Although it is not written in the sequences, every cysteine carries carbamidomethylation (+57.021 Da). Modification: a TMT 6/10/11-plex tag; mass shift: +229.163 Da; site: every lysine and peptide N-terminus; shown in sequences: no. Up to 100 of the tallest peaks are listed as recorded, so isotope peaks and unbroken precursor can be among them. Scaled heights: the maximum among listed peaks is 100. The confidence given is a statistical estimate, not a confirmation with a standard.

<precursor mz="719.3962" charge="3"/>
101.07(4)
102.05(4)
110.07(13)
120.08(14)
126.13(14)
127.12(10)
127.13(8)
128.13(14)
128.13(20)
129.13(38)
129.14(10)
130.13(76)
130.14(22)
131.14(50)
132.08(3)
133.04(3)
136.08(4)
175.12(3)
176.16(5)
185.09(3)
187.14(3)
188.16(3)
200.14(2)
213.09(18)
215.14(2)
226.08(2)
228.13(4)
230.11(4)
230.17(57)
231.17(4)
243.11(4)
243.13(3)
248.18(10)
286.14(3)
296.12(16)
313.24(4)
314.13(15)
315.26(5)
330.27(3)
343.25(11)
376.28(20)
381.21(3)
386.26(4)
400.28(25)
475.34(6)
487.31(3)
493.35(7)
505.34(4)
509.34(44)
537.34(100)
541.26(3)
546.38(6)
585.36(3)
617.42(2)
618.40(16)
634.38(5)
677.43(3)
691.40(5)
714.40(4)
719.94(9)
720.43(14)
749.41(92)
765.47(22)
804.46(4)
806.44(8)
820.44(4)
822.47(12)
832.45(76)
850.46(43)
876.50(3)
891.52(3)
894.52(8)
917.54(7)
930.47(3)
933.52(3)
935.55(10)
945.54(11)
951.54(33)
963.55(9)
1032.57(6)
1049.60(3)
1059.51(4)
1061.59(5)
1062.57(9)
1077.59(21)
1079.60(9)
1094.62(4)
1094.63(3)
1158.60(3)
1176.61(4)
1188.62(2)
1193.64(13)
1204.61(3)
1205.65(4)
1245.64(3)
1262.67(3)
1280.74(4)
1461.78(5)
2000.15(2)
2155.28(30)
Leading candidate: LGHPDTLNQGEFKEL (99%)
Mods: only the fixed ones | Elemental formula: C91[13C]8H156N22[15N]2O29 | Monoisotopic mass: 2155.1679 Da | Bond coverage: 11 of 14 | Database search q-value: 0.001 | From protein: Protein S100-A9 (S100A9, P06702) | Location: 26-40 | Species: Homo sapiens | Peptide ends: one end was not made by the enzyme | Order not shown by the fragments: P4-D5, K13-L15
Fragment annotation: {"101.07": "imm. Q", "102.05": "imm. E", "110.07": "imm. H", "120.08": "imm. F", "126.13": "tag reporter", "127.12": "tag reporter", "127.13": "tag reporter", "128.13": "tag reporter", "128.13": "tag reporter", "129.13": "tag reporter", "129.14": "tag reporter", "130.13": "tag reporter", "130.14": "tag reporter", "131.14": "tag reporter", "185.09": "int PD-CO", "187.14": "int TL-CO", "200.14": "int LN-CO", "213.09": "int PD", "215.14": "int TL", "228.13": "int LN", "230.17": "cleaved tag", "231.17": "cleaved tag M+1", "243.11": "int NQ", "243.13": "y2-H2O", "296.12": "int PDT-H2O", "314.13": "int PDT", "315.26": "a1", "343.25": "b1", "400.28": "b2", "487.31": "int KE", "505.34": "int FK", "509.34": "a3", "537.34": "b3", "541.26": "int PDTLN", "618.40": "y3", "634.38": "int EFK", "691.40": "int GEFK", "749.41": "b5", "765.47": "y4", "822.47": "a6", "832.45": "b6-H2O", "850.46": "b6", "876.50": "y5-H2O", "894.52": "y5", "933.52": "y6-H2O", "935.55": "a7", "945.54": "b7-H2O", "951.54": "y6", "963.55": "b7", "1049.60": "a8", "1061.59": "y7-H2O", "1062.57": "y7-NH3", "1077.59": "b8", "1079.60": "y7", "1176.61": "y8-NH3", "1188.62": "b9-NH3", "1193.64": "y8", "1205.65": "b9", "1245.64": "b10-NH3", "1262.67": "b10"}

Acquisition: The sample is from Homo sapiens. Sample details: material: esophageal biopsy; multiplexed: Barrett's esophagus, paired adjacent normal and non-Barrett's control biopsies. Protein digestion was performed with trypsin. The spectra were recorded on Q Exactive HF-X. The peak lists were processed by MaxQuant, which moves fragments of known charge to their 1+ m/z.